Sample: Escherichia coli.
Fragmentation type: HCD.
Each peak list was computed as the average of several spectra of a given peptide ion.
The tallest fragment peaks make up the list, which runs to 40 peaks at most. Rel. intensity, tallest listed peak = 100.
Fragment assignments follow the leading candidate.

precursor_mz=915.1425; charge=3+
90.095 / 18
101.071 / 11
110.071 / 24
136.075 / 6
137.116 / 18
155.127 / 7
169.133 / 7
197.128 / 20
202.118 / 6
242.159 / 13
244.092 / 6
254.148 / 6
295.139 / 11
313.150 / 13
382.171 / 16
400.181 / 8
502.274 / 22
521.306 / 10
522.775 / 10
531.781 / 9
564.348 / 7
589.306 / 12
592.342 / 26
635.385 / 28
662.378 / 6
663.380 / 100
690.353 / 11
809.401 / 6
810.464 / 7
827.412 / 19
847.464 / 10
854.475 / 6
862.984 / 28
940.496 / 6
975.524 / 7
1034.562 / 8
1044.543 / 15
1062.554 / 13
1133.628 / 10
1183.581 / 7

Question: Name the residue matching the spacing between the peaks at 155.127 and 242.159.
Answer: For a gap of 87.032, the match is serine (S), with residue mass 87.032.

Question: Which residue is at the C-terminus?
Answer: Lysine (K)

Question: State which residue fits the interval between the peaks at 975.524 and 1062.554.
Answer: The distance between the peaks is 87.030, which fits the residue mass of serine (S), 87.032.

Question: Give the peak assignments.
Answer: 155.13 y1 +K[Label:13C(6)15N(2)]; 242.16 y2 +S; 502.27 y4 +PY; 589.31 y5 +S; 690.35 y6 +T; 827.41 y7 +H; 940.50 y8 +I; 1183.58 y10 +NE; 254.15 b2 +SR[Label:13C(6)15N(4)]; 521.31 b5 +APV; 592.34 b6 +A; 663.38 b7 +A; 847.46 b9 +PS; 975.52 b10 +Q; 1062.55 b11 +S; 531.78 b11 2+; 137.12 y1-H2O; 809.40 y7-H2O; 1044.54 b11-H2O; 522.78 b11-H2O 2+; 564.35 a6; 635.39 a7; 1034.56 a11; 169.13 internal-PV-CO; 197.13 internal-PV; 244.09 internal-NE; 295.14 internal-PSQ-H2O; 313.15 internal-PSQ; 400.18 internal-PSQS; 101.07 Imm-Q; 110.07 Imm-H; 136.08 Imm-Y

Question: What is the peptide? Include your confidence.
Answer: SR[Label:13C(6)15N(4)]APVAAPSQSVATGAVNEIHTSPYSK[Label:13C(6)15N(2)], very strong

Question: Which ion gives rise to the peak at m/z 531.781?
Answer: At m/z 531.781 the ion is b11 2+, which denotes the first 11 residues (SRAPVAAPSQS), charge 2+.

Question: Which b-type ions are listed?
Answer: b2, b5, b6, b7, b9, b10 and b11.